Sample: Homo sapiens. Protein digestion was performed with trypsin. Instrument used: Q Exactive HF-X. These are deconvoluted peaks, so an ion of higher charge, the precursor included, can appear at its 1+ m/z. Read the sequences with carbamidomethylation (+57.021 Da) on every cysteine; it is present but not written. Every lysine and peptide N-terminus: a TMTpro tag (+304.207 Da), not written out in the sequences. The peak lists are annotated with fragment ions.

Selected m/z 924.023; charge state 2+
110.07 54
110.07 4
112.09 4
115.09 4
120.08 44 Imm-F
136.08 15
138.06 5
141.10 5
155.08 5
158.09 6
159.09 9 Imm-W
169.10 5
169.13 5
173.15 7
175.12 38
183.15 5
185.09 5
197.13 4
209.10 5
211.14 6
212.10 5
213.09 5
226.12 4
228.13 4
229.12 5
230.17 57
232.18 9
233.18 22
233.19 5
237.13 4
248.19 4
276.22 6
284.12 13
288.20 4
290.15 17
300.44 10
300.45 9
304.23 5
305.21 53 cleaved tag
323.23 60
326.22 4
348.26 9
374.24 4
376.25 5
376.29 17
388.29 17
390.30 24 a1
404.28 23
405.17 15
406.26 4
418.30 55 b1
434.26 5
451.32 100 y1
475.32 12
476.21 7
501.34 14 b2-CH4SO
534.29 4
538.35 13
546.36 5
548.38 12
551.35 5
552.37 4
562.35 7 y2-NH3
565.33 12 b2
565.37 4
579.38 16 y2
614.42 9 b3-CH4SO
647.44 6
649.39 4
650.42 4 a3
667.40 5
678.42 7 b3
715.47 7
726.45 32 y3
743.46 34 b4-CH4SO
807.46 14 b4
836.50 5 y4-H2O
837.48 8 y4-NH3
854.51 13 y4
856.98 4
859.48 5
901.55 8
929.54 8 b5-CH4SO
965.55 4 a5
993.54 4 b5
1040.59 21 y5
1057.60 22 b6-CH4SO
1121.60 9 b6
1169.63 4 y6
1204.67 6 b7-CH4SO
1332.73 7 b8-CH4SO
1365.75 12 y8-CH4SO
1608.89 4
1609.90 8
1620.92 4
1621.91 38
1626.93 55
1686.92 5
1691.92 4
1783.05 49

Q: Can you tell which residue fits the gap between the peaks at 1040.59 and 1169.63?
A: Gap: 129.04 | Match: glutamate (E) | Residue mass: 129.04

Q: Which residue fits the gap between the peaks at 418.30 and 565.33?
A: Between the peaks lies a gap of 147.03, matching methionine (M) with oxidation, for which the residue mass is 147.04.

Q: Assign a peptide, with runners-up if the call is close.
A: LM(ox)LEWQFQK
Est. probability: 0.99

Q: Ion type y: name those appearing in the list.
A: y1, y2, y3, y4, y5 and y6.

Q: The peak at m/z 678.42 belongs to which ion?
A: At m/z 678.42 the ion is b3, which denotes the first 3 residues (LML), charge 1+.

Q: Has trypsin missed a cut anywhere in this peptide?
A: It has none.

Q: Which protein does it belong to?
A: Afadin (AFDN, P55196), residues 1560 to 1568.